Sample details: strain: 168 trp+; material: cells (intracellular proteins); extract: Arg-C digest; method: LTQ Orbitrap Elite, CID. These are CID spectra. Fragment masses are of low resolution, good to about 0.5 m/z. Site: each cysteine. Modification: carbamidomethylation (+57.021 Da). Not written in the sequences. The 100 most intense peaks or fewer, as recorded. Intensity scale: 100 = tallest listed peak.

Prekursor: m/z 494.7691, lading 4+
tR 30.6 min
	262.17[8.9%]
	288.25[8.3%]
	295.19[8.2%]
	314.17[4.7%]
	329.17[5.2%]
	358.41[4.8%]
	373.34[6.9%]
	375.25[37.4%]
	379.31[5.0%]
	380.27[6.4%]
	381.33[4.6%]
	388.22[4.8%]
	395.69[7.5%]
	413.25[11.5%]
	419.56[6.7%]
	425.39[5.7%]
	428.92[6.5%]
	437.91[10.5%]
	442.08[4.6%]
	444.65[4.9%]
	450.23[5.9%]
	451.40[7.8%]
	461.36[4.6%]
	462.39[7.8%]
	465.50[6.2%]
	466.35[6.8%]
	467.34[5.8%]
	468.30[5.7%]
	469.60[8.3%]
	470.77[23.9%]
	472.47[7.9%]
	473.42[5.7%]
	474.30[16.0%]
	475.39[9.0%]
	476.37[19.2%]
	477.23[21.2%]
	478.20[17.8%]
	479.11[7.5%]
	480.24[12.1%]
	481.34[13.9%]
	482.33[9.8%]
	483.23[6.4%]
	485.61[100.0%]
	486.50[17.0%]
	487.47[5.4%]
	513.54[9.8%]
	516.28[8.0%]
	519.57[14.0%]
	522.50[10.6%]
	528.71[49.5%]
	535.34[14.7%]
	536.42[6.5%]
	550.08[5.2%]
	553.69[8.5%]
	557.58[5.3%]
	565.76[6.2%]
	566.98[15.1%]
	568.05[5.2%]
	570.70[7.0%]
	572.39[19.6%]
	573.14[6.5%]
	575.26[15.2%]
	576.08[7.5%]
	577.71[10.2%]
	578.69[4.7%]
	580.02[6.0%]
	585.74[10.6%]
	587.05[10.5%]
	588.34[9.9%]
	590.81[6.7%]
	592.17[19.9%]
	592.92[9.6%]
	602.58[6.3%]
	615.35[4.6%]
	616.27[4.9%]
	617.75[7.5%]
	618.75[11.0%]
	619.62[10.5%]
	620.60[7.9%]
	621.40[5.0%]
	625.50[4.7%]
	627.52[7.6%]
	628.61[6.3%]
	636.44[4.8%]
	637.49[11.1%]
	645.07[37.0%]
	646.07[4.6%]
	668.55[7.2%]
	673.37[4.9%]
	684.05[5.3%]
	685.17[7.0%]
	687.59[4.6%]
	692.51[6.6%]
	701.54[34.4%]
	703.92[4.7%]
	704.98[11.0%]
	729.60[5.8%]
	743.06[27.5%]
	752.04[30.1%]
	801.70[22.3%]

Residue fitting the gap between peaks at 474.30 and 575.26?
Difference 100.96, in line with threonine (T) (residue mass 101.05).

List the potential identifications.
LKKDSLTEDEELTVLSR
Confidence: very strong

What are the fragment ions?
  262.17 y2
  288.25 y5++
  375.25 y3
  474.30 y4
  572.39 b5
  575.26 y5
  576.08 y5 isotope
  645.07 b11++
  701.54 b12++
  743.06 b13-H2O++
  752.04 b13++
  801.70 b14++